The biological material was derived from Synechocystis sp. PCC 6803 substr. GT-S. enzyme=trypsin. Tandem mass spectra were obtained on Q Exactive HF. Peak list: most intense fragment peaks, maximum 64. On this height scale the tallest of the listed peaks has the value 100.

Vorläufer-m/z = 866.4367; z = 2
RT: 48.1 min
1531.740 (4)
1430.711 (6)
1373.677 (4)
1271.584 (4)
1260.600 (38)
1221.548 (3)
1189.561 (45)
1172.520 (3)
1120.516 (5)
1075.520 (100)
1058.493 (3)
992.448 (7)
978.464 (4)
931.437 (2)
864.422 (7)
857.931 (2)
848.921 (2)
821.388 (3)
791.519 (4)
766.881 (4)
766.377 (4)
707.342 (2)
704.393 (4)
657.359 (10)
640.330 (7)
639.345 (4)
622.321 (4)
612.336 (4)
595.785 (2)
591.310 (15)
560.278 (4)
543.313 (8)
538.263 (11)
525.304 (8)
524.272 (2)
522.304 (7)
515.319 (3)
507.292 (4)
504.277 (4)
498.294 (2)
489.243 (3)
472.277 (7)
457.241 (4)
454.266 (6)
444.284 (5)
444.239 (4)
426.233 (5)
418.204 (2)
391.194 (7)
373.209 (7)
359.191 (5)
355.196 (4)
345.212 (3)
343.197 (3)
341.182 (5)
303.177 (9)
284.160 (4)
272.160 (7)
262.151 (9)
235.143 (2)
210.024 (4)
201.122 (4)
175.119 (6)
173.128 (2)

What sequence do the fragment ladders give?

Since the precursor at m/z 866.4367 has charge 2+, its neutral mass is 1730.859 Da.

y ladder (C-terminus first), start = water + proton (19.018):
y1 175.119: +156.101 = R
y2 262.151: +87.032 = S
y3 391.194: +129.043 = E
y4 504.277: +113.083 = L/I
y5 591.310: +87.033 = S
y6 704.393: +113.083 = L/I
y7 864.422: +160.029 = C(+57.02)
y8 978.464: +114.042 = N
y9 1075.520: +97.056 = P
y10 1189.561: +114.041 = N
y11 1260.600: +71.039 = A
y12 1373.677: +113.077 = L/I
y13 1430.711: +57.034 = G
y14 1531.740: +101.029 = T
Whole peptide (MH+) minus the last y ion: 200.13 = a mass that would fit L/I + S, or T + V

b ions read from the N-terminal end; the starting point is a proton (1.007):
b2 201.122: +200.115 = a mass that would fit L/I + S, or T + V
b4 359.191: +158.069 = a mass that would fit A + S, or G + T
b5 472.277: +113.086 = L/I
b6 543.313: +71.036 = A
b7 657.359: +114.046 = N

Reading, N- to C-terminus: <gap 200.115>TGLANPNC[Carbamidomethyl]LSLESR (unresolved stretches are given as masses). L stands for leucine or isoleucine, which have the same mass.

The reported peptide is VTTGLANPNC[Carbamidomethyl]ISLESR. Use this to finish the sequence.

200.115: VT, 200.116 by calculation
Its calculated mass is 1730.862 Da, and the precursor gives 1730.859.

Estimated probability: 0.99
Interpreted peaks: a2+ at 173.128; y1+ at 175.119; b2+ at 201.122; y2+ at 262.151; int TGL at 272.160; b3-H2O+ at 284.160; b4-H2O+ at 341.182; int TGLA at 343.197; b4+ at 359.191; int TTGL at 373.209; y3+ at 391.194; a5+ at 444.284; b5-H2O+ at 454.266; b5+ at 472.277; y4+ at 504.277; a6+ at 515.319; b6-H2O+ at 525.304; y9++ at 538.263; b6+ at 543.313; y5+ at 591.310; b7-H2O+ at 639.345; b7-NH3+ at 640.330; b7+ at 657.359; y6+ at 704.393; y13-NH3++ at 707.342; y14++ at 766.377; y14++ iso1 at 766.881; precursor-NH3++ at 857.931; y7+ at 864.422; y8+ at 978.464; y9-NH3+ at 1058.493; y9+ at 1075.520; y10+ at 1189.561; y11+ at 1260.600; y12+ at 1373.677; y13+ at 1430.711; y14+ at 1531.740